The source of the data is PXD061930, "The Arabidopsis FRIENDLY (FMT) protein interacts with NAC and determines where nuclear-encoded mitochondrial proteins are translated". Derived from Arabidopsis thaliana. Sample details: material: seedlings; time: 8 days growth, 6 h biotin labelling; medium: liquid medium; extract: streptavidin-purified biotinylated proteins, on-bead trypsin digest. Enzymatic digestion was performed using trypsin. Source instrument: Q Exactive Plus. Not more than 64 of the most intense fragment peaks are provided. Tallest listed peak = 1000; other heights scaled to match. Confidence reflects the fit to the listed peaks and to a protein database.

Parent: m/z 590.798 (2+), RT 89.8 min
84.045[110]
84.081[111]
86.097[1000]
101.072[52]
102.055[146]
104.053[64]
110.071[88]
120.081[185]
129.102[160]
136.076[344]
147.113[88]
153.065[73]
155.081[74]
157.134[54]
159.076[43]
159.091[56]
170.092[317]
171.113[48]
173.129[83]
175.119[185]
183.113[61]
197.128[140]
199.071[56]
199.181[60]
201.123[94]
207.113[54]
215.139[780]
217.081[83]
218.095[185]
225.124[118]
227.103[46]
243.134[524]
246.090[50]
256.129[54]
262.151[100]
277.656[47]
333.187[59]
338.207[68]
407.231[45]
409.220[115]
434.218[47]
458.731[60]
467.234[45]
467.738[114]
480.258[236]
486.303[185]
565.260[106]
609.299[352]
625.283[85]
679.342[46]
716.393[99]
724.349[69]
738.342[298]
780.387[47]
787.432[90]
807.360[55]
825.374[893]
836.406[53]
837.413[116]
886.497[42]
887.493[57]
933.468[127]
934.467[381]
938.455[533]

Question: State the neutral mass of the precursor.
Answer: Mass (neutral) 1179.581 Da, computed as (m/z − 1.00728) × 2.

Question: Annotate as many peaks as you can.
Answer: 175.12 y1; 262.15 y2; 409.22 y3; 480.26 y4; 609.30 y5; 738.34 y6; 825.37 y7; 938.46 y8; 243.13 b2; 807.36 y7-H2O; 225.12 b2-H2O; 338.21 b3-H2O; 102.06 a1; 215.14 a2; 173.13 int(LS-CO); 183.11 int(LS-H2O); 199.07 int(SE-H2O); 201.12 int(LS); 217.08 int(SE); 84.05 imm. E-H2O; 86.10 imm. L/I; 120.08 imm. F

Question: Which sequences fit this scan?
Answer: ELLSEEAFSR
Estimated confidence: firm, 99%
Probable co-eluting peptide: NMPGTIMAMGR, 2+, precursor 589.78. Ions: 246.09 b2; 434.22 y4; 565.26 y5; 836.41 y8; 933.47 y9